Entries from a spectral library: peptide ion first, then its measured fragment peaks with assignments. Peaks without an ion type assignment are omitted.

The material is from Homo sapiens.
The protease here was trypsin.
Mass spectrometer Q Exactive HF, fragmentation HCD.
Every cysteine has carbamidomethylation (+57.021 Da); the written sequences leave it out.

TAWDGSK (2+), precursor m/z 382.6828
- 129.102,1.00 (y1-H2O)
- 130.086,0.49 (y1-NH3)
- 145.097,0.50 (a2)
- 147.113,0.55 (y1)
- 155.082,0.04 (b2-H2O)
- 159.092,0.12 (imm. W)
- 173.092,0.20 (b2)
- 234.144,0.07 (y2)
- 288.125,0.04 (y5-NH3++)
- 291.167,0.22 (y3)
- 406.195,0.13 (y4)
- 592.274,0.28 (y5)
- 663.308,0.08 (y6)
Posterior probability: 99%